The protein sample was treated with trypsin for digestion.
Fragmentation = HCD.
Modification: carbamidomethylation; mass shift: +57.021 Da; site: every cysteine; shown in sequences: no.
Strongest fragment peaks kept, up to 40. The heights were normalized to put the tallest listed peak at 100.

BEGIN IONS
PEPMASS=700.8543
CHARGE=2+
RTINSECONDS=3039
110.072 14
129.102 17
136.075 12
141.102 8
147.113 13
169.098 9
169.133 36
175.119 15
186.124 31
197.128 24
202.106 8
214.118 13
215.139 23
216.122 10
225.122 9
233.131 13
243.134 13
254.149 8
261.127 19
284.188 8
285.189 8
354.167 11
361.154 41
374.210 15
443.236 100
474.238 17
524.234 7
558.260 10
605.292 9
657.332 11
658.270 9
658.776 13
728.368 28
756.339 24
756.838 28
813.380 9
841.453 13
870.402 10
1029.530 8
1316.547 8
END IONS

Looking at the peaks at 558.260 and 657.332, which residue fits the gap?
With a residue mass of 99.068, valine (V) matches the gap of 99.072.

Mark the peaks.
y1 (175.119), y4 (443.236), y5 (558.260), y6 (657.332), y7 (728.368), y8 (841.453), y10 (1029.530), b2 (243.134), b2-H2O (225.122), b3-H2O (354.167), a2 (215.139)

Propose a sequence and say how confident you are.
ELESTIAVDPGNR
Confidence in the match: high, 99%
Probably co-isolated: NVM[Oxidation]LLPVGSADDGAHSQNEK [z=3] - y1 (147.113), b2 (214.118), b3 (361.154), b4 (474.238), y5 (605.292), y7 (813.380), y8 (870.402)